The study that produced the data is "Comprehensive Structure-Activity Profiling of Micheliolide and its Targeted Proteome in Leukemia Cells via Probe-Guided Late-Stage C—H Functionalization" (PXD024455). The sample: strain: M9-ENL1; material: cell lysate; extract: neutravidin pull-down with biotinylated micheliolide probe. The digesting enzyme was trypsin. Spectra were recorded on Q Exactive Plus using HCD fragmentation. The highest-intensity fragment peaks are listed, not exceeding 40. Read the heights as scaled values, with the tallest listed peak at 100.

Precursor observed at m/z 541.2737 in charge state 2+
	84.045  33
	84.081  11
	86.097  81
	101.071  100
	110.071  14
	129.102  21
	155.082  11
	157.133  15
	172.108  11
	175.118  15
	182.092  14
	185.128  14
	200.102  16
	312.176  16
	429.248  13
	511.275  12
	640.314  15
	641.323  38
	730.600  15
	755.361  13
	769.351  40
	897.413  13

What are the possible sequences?
1) LAQEEAQHR | near certain, 99%

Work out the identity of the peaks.
y1	175.12
y2	312.18
y4	511.28
y5	640.31
y6	769.35
y7	897.41
b2	185.13
a2	157.13
internal AQ-CO	172.11
internal AQ	200.10
imm(E-H2O)	84.05
imm(L/I)	86.10
imm(Q)	101.07
imm(H)	110.07

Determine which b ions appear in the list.
b2.

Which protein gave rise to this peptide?
Alanine--tRNA ligase, mitochondrial (AARS2, Q5JTZ9), residues 472 to 480.

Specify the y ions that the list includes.
y1, y2, y4, y5, y6 and y7.